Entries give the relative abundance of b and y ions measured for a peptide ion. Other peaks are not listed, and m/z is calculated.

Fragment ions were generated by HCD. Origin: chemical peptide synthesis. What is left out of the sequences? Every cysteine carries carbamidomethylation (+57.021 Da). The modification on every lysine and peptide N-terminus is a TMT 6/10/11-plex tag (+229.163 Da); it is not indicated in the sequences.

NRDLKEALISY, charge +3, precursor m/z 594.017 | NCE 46
182.081 60 y1
250.661 6 b2^2+
269.113 23 y2
308.174 16 b3^2+
344.213 8 b1
500.314 4 b2
543.345 13 b5^2+
566.318 13 y5
607.867 100 b6^2+
615.341 19 b3
643.385 46 b7^2+
699.927 8 b8^2+
728.425 20 b4
1214.726 16 b6

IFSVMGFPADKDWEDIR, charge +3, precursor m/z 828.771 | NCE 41
175.119 29 y1
288.203 100 y2
343.254 26 b1
403.230 4 y3
490.323 14 b2
532.273 1 y4
577.355 25 b3
595.822 6 y7^2+
676.423 16 b4
718.352 20 y5
737.380 3 y10^2+
807.464 8 b5
833.379 2 y6
864.485 15 b6
883.981 2 b12^2+
1011.553 4 b7
1071.530 2 y16^2+
1190.637 3 y7
1473.754 3 y10

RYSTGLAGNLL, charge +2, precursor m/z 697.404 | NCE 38
132.102 2 y1
245.186 9 y2
386.271 3 b1
397.722 5 b5^2+
454.264 10 b6^2+
489.782 14 b7^2+
518.293 29 b8^2+
575.314 100 b9^2+
631.856 12 b10^2+
794.436 4 b5
907.520 5 b6
978.557 4 b7
1035.578 7 b8
1149.621 16 b9

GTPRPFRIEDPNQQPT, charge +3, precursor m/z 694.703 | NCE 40
120.066 4 y1
217.118 59 y2
287.192 2 b1
321.200 11 b4^2+
388.239 10 b2
443.261 10 b6^2+
521.311 8 b7^2+
577.853 3 b8^2+
642.375 19 b9^2+
699.888 100 b10^2+
748.415 2 b11^2+
805.436 14 b12^2+
869.465 14 b13^2+
933.495 5 b14^2+

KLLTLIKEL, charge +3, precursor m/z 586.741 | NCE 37
132.102 1 y1
294.218 10 b1^2+
350.760 15 b2^2+
407.302 19 b3^2+
457.826 20 b4^2+
514.368 17 b5^2+
529.855 2 y7^2+
570.910 8 b6^2+
587.428 100 b1
618.402 13 y3
731.486 9 y4
813.596 3 b3
844.570 6 y5
914.644 3 b4
945.618 9 y6
1027.728 3 b5
1058.702 3 y7
1140.812 2 b6
1171.786 2 y8

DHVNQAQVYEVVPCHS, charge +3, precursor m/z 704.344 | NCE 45
106.050 2 y1
241.632 20 b2^2+
243.109 71 y2
291.166 13 b3^2+
345.197 49 b1
348.187 64 b4^2+
403.139 15 y3
412.217 54 b5^2+
447.735 23 b6^2+
482.256 100 b2
500.192 25 y4
511.764 8 b7^2+
561.299 2 b8^2+
581.324 24 b3
599.261 2 y5
695.367 17 b4
823.426 7 b5
894.463 5 b6
1022.522 1 b7

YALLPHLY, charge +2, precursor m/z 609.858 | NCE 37
182.081 4 y1
295.165 3 y2
393.234 3 b1
432.224 3 y3
462.779 8 b6^2+
464.271 11 b2
519.321 2 b7^2+
529.277 4 y4
577.355 47 b3
690.439 100 b4
787.492 4 b5
924.550 1 b6

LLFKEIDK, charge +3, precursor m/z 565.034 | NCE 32
343.254 57 b1
376.276 90 y1
456.338 23 b2
480.836 19 b4^2+
491.303 24 y2
545.357 67 b5^2+
601.899 29 b6^2+
603.407 10 b3
604.387 24 y3
619.381 45 y6^2+
659.413 100 b7^2+
675.924 72 y7^2+
733.429 19 y4

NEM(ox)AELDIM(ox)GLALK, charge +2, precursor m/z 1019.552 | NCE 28
344.213 19 b1
376.276 100 y1
473.256 40 b2
489.360 43 y2
560.397 45 y3
620.291 15 b3
673.481 7 y4
691.328 13 b4
730.502 32 y5
820.371 25 b5
877.538 17 y6
933.455 17 b6
990.622 46 y7
1048.482 54 b7
1105.649 12 y8
1161.566 15 b8
1218.733 10 y9
1308.601 5 b9
1365.623 5 b10
1478.707 6 b11

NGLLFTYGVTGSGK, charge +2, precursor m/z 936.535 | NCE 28
344.213 43 b1
376.276 29 y1
401.235 23 b2
433.297 30 y2
514.319 83 b3
520.329 17 y3
577.351 42 y4
627.403 100 b4
678.398 73 y5
764.932 5 y13^2+
774.471 72 b5
777.467 16 y6
834.488 80 y7
875.519 59 b6
997.552 62 y8
1038.582 34 b7
1095.604 13 b8
1098.599 63 y9
1194.672 36 b9
1245.668 71 y10
1295.720 18 b10
1352.741 7 b11
1358.752 40 y11
1439.773 14 b12
1528.857 13 y13

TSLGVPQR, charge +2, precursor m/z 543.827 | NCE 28
175.119 52 y1
303.178 3 y2
331.218 20 b1
400.230 21 y3
418.250 8 b2
531.334 12 b3
556.320 16 y5
588.355 25 b4
669.404 8 y6
687.424 100 b5
756.436 25 y7
912.535 28 b7

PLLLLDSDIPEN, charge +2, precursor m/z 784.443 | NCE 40
133.061 8 y1
262.103 14 y2
327.223 2 b1
359.156 79 y3
440.307 63 b2
553.391 100 b3
666.475 80 b4
779.559 27 b5
894.586 33 b6
981.618 7 b7
1096.645 68 b8

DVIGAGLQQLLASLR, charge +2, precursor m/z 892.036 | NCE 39
175.119 29 y1
288.203 3 y2
345.197 100 b1
375.235 5 y3
444.266 74 b2
446.272 11 y4
557.350 40 b3
559.356 9 y5
614.371 24 b4
672.440 6 y6
685.408 22 b5
742.430 31 b6
800.499 9 y7
855.514 23 b7
928.557 8 y8
983.572 15 b8
1041.641 4 y9
1098.663 19 y10
1111.631 11 b9
1169.700 10 y11
1224.715 6 b10
1226.722 54 y12
1337.799 5 b11
1339.806 34 y13
1408.836 4 b12
1438.874 28 y14
1495.868 3 b13